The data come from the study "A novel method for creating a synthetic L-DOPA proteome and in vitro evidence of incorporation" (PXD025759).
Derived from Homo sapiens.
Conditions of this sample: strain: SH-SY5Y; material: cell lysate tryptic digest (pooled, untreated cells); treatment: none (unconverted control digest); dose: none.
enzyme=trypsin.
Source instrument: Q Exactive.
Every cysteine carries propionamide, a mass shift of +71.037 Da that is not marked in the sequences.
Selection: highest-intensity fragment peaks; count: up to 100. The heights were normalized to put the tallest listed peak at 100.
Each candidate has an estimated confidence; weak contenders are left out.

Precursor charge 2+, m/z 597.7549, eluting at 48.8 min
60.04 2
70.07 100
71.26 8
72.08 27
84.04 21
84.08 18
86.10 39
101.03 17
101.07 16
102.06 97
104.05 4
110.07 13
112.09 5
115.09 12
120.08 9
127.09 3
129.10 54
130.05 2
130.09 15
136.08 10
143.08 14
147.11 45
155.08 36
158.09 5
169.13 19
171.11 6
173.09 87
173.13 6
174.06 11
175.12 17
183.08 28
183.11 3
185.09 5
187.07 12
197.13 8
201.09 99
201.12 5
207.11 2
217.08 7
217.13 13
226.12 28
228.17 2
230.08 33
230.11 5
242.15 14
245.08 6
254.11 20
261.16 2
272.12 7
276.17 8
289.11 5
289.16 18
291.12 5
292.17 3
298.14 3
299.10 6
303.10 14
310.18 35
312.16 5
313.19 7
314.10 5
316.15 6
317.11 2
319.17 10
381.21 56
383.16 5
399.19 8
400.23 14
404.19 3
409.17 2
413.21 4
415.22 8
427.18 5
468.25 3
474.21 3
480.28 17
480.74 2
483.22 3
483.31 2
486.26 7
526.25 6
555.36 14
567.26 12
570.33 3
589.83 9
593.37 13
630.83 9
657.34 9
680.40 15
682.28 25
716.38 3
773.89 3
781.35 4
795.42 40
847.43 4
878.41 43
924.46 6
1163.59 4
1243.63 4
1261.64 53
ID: (carb)-GESPVDYDGGR
Match confidence: medium, 80%
Could also be: none
Explained peaks: y(1) +R (175.12), y(3) +GG (289.16), y(4) +D (404.19), y(5) +Y (567.26), y(6) +D (682.28), y(7) +V (781.35), y(8) +P (878.41), y(9)^2 +S (483.22), b(1) +(carb)-G (101.03), b(2) +E (230.08), b(3) +S (317.11), y(1)-NH3 (158.09), y(9)-H2O^2 (474.21), b(3)-H2O (299.10), a(3) (289.11), int. PVD (312.16), int. SPVD (399.19), imm S (60.04), imm P (70.07), imm V (72.08), imm E-H2O (84.04), imm E (102.06), imm R-NH3 (112.09), imm Y (136.08)